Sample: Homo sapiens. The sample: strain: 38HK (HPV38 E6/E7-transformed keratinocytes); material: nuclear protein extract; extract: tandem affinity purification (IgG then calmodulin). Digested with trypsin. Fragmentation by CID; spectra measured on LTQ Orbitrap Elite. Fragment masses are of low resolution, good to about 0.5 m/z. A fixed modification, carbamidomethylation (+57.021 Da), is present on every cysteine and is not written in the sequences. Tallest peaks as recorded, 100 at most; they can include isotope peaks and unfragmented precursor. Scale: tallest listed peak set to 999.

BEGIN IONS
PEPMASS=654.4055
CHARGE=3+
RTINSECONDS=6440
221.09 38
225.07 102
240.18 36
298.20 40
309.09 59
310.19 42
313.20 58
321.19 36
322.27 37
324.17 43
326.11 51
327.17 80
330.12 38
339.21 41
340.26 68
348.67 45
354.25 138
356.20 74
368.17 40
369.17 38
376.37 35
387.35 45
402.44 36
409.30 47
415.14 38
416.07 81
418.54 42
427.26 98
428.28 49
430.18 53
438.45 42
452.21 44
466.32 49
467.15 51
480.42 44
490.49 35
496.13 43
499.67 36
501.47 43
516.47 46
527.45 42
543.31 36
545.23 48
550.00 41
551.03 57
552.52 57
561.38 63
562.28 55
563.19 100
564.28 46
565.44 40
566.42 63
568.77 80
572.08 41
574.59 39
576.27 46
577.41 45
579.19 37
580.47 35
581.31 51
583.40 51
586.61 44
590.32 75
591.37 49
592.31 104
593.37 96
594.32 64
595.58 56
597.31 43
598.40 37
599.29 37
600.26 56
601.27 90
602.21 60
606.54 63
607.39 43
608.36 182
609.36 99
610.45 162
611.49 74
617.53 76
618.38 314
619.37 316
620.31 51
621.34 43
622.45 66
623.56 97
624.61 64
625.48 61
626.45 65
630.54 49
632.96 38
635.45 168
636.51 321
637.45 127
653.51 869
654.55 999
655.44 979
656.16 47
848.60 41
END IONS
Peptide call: RPLIKAPSQLPLSGSRLK
Certainty: 0.90
Formula: C88H157N27O23 | Calculated monoisotopic mass: 1960.1946 Da | Precursor error: +0.1 ppm | Bonds covered: 3 of 17 | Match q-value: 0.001 | Protein match: Kinesin-like protein KIFC1 (KIFC1, Q9BW19) | Protein's organism: Homo sapiens | Measured neutral mass: 1960.195 Da | Order taken from the database: R1-I4, A6-S8, Q9-K18
Fragment assignments:
* 339.21 = a3
* 480.42 = b4
* 550.00 = y10 2+
* 608.36 = b5